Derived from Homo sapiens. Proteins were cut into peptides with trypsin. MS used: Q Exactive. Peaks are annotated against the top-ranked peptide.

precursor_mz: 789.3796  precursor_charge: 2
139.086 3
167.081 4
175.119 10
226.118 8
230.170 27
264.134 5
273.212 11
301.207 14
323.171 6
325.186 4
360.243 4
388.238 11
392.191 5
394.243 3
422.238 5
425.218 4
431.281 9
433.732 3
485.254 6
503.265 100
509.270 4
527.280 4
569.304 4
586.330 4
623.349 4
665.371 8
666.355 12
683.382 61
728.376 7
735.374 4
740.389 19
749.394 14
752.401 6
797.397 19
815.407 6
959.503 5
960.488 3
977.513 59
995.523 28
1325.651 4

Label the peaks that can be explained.
175.12	y1
586.33	y5
683.38	y6
301.21	b1
388.24	b2
503.27	b3
728.38	b5
569.30	y5-NH3
665.37	y6-H2O
666.36	y6-NH3
752.40	y7-H3PO4
977.51	y9-H3PO4
485.25	b3-H2O
797.40	b6-H3PO4
273.21	a1
360.24	a2
740.39	prec-H3PO4(2+)
226.12	int(PQ)
323.17	int(PPQ)
325.19	int(PQV)
422.24	int(PPQV)
509.27	int(PPQVS)
230.17	tag ion

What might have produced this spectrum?
(tmt)-ASDPQS(ph)PPQVSR (confident, 99%)